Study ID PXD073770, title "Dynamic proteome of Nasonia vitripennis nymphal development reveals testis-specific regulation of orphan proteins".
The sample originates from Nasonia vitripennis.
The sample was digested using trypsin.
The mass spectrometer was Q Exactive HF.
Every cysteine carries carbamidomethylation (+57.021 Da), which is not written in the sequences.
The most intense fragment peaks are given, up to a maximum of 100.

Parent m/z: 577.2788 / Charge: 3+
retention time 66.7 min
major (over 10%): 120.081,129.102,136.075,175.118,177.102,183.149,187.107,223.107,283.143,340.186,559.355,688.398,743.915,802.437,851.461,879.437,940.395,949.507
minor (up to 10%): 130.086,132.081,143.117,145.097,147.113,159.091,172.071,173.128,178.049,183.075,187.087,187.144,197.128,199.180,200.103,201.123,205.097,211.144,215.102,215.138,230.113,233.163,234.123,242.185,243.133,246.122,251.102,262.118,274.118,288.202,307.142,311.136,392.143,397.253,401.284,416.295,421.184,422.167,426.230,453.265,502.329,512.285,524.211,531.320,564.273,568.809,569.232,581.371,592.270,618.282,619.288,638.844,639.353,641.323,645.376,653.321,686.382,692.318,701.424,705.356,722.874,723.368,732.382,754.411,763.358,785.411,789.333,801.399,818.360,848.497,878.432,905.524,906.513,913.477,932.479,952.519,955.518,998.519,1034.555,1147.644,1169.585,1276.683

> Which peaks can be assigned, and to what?
  147.113 y1
  397.253 y3
  512.285 y4
  641.323 y5
  754.411 y6
  851.461 y7
  426.230 y7++
  998.519 y8
  1169.585 y10
  311.136 b2
  129.102 y1-H2O
  130.086 y1-NH3
  283.143 a2
  340.186 int(PLE)
  422.167 int(SYGN)
  592.270 int(PLEDH)
  705.356 int(PLEDHL)
  120.081 F immonium
  136.075 Y immonium

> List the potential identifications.
1. FYSYGNFPLEDHLK (0.99)
Probable co-eluting peptide: IKPLEIEGFGIDKLR/3 at m/z 576.67, with y1 175.118, b2 242.185, y2 288.202, y3 416.295, y4 531.320, y6 701.424, y7 848.497, y9 1034.555, y10 1147.644, y11 1276.683